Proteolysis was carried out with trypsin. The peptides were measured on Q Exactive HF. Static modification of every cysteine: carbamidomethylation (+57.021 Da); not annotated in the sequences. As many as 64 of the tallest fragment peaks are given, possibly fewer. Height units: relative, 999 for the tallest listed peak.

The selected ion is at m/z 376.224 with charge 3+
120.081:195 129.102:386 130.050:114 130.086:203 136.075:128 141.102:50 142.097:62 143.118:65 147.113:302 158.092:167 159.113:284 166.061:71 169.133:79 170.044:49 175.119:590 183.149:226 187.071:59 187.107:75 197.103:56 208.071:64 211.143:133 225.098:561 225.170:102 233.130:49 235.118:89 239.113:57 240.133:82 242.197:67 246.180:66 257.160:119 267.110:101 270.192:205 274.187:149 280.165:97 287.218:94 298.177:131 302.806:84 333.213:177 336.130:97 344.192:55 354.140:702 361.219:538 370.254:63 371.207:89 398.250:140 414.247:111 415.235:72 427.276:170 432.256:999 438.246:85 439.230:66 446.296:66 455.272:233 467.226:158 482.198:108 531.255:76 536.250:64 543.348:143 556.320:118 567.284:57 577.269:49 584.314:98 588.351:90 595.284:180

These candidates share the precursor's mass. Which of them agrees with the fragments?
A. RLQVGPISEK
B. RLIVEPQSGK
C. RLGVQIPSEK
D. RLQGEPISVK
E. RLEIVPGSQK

The peptide is RLQGEPISVK (D). Matching b and y ions: 3 for A, 2 for B, 2 for C, 9 for D and 2 for E.

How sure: 0.99
Fragment ions:
ion	m/z
y1-H2O	129.102
y1-NH3	130.086
y1	147.113
a2	242.197
y2	246.180
b2	270.192
y3	333.213
a3	370.254
b3	398.250
a4	427.276
b4-NH3	438.246
y4	446.296
b4	455.272
y5	543.348
a5	556.320
b5-NH3	567.284
b5	584.314